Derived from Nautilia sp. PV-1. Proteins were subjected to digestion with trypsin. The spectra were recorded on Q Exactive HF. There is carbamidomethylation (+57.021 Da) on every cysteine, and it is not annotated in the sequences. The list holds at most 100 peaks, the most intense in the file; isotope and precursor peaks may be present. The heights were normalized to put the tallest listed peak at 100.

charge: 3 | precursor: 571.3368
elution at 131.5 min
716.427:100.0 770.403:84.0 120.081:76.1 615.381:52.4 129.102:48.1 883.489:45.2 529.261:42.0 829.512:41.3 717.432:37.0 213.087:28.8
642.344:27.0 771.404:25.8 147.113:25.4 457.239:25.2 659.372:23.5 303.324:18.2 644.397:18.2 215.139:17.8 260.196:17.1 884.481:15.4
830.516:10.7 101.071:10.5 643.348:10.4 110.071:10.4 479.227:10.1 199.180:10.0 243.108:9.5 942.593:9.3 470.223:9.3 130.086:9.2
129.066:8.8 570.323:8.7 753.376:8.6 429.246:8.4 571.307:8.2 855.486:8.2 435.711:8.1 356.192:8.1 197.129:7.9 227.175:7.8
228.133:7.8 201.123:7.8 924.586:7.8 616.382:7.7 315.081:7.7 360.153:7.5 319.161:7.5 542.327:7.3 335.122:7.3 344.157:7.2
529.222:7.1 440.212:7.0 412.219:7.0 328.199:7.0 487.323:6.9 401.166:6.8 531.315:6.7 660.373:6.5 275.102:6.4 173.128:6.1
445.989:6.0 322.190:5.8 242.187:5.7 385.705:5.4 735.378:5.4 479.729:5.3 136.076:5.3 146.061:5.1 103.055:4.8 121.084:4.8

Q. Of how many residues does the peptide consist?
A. It contains 16 residues.

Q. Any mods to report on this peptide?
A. Nope.

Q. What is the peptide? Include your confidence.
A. {"KIDGDLQLLTGANILK": "confident"}

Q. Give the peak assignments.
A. 716.427 y7; 770.403 b7; 615.381 y6; 129.102 y1-H2O; 883.489 b8; 529.261 b5; 829.512 y8; 717.432 y7 isotope; 642.344 b6; 771.404 b7 isotope; 147.113 y1; 215.139 int. LT; 260.196 y2; 830.516 y8 isotope; 101.071 imm Q; 643.348 b6 isotope; 199.180 int. LL-CO; 243.108 int. GAN; 942.593 y9; 130.086 y1-NH3; 129.066 int. GA; 753.376 b7-NH3; 855.486 a8; 356.192 int. GANI; 197.129 int. LT-H2O; 227.175 int. LL; 228.133 int. NI; 924.586 y9-H2O; 616.382 y6 isotope; 344.157 int. TGAN; 487.323 y4; 401.166 int. IDGD; 242.187 b2; 385.705 b7^2+

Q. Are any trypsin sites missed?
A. The peptide has 1, after K1.

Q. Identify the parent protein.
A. Tail-specific protease (NAMH_0652, B9L8V6, Nautilia profundicola), residues 392 to 407.